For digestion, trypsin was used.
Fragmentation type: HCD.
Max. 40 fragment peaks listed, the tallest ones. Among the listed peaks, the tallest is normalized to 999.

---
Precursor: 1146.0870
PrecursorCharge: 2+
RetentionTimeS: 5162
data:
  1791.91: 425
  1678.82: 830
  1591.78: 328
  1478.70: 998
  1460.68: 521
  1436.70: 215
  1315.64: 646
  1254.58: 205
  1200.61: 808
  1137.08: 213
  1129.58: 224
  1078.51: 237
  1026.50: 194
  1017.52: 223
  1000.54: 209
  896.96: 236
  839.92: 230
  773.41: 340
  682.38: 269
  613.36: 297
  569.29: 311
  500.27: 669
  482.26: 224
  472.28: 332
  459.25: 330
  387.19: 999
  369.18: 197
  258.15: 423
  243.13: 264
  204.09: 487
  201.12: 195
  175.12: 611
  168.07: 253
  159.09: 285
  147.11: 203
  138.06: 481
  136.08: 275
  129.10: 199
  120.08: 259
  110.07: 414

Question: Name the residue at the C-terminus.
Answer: That is arginine (R).

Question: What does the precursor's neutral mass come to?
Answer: The expression (m/z − 1.00728) × 2 evaluates to 2290.159 Da.

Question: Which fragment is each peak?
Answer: [(175.12, "y1 +R"), (459.25, "y3 +HF"), (773.41, "y6 +GKE"), (1000.54, "y8 +NL"), (1129.58, "y9 +E"), (1200.61, "y10 +A"), (1315.64, "y11 +D"), (1478.70, "y12 +Y"), (1591.78, "y13 +L"), (1678.82, "y14 +S"), (839.92, "y14^2"), (1791.91, "y15 +L"), (1017.52, "y17^2 +EI"), (258.15, "b3 +SGI"), (387.19, "b4 +E"), (500.27, "b5 +I"), (613.36, "b6 +L"), (369.18, "b4-18"), (482.26, "b5-18"), (682.38, "b7-18"), (472.28, "a5"), (1137.08, "precursor-18^2"), (201.12, "internal LS"), (243.13, "internal IE"), (110.07, "Imm-H"), (120.08, "Imm-F"), (136.08, "Imm-Y")]

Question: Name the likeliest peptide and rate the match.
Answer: SGIEILSLYDAENLGKEHFR, probability 0.99

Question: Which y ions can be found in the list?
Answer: y1, y3, y6, y8, y9, y10, y11, y12, y13, y14, y15 and y17.

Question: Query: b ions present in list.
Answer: b3, b4, b5 and b6.

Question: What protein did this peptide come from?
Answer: Long-chain-fatty-acid--CoA ligase 5 (ACSL5, Q9ULC5), residues 226 to 245.

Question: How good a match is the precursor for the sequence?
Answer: The calculated value is m/z 1146.0870, and the resulting error is 0.0 ppm.